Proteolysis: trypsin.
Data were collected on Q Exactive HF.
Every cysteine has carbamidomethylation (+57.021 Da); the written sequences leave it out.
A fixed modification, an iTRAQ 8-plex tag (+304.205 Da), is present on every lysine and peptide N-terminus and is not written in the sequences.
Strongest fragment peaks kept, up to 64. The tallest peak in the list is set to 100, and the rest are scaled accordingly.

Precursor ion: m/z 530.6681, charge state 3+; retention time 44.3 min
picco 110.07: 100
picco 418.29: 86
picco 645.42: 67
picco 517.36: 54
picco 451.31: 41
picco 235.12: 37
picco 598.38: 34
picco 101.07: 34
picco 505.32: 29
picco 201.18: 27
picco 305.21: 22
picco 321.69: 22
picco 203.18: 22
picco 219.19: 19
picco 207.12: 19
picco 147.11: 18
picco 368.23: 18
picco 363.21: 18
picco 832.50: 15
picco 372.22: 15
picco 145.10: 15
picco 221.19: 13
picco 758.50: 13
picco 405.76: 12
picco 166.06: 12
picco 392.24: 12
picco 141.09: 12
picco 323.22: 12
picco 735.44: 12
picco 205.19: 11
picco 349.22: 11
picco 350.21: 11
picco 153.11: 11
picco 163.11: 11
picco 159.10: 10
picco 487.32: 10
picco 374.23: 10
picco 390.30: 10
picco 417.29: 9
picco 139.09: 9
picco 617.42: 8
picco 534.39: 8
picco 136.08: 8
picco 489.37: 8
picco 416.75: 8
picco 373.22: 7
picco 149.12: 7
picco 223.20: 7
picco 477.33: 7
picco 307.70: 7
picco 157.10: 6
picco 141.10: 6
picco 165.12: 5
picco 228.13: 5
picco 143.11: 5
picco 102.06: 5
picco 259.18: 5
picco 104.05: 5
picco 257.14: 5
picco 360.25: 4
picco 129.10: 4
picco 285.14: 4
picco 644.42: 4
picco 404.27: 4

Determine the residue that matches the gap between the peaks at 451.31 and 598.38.
With a residue mass of 147.07, phenylalanine (F) matches the gap of 147.07.

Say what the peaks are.
451.31: y1 +K | 598.38: y2 +F | 735.44: y3 +H | 368.23: y3^2 | 832.50: y4 +P | 416.75: y4^2 | 418.29: b1 +L | 517.36: b2 +V | 645.42: b3 +Q | 758.50: b4 +I | 390.30: a1 | 489.37: a2 | 617.42: a3 | 207.12: PH-28 internal | 228.13: VQ internal | 235.12: PH internal | 101.07: immonium Q | 110.07: immonium H | 305.21: tag ion

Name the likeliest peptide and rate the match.
LVQIPHFK (99%)

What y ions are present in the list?
y1, y2, y3 and y4.

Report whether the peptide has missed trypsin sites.
Zero.

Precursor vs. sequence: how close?
Calculated m/z 530.6711 implies an error of -5.6 ppm.

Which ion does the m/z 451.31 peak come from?
m/z 451.31 = y1; the last residue (K), charge 1+.